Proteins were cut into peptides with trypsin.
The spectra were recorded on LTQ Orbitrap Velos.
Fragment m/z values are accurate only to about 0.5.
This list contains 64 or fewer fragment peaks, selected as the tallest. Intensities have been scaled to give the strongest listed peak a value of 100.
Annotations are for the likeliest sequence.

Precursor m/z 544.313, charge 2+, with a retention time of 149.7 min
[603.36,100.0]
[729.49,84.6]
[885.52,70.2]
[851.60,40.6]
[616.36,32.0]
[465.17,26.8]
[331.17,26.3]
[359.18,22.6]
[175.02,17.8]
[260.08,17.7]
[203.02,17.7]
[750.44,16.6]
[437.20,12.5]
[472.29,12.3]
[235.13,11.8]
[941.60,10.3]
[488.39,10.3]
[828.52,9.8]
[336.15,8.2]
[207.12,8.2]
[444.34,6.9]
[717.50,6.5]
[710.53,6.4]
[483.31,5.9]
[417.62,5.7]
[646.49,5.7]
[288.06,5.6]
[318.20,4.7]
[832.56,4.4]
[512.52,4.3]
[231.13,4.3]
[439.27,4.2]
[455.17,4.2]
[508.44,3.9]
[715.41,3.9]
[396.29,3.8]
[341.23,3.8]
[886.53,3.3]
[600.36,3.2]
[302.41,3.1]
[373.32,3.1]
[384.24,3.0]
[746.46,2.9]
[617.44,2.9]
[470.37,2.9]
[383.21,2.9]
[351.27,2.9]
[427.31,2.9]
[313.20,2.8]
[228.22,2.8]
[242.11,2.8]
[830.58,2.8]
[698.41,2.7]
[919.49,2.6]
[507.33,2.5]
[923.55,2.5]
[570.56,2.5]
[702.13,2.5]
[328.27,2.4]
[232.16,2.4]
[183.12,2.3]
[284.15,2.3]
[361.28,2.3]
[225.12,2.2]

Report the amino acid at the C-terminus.
It is lysine (K).

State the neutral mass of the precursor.
Taking the proton mass 1.00728 off the m/z and then multiplying by 2 gives 1086.611 Da.

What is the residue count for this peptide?
10 residues long.

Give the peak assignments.
mz,ion
373.32,y3
488.39,y4
616.36,y5
729.49,y6
828.52,y7
885.52,y8
203.02,b2
260.08,b3
359.18,b4
472.29,b5
600.36,b6
715.41,b7
941.60,b9
470.37,y4-H2O
242.11,b3-H2O
341.23,b4-H2O
698.41,b7-NH3
923.55,b9-H2O
175.02,a2
331.17,a4
617.44,y5 13C
886.53,y8 13C

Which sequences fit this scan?
AMGVLQDLIK (0.99)

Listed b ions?
b2, b3, b4, b5, b6, b7 and b9.

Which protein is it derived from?
pyridoxal kinase (CGC21_35415, A0A3S7X3C0), residues 253 to 262; it is shared, with other genes numbering 2.

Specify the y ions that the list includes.
y3, y4, y5, y6, y7 and y8.

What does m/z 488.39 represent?
The peak at m/z 488.39 is the ion y4, which here means the last 4 residues (DLIK), charge 1+.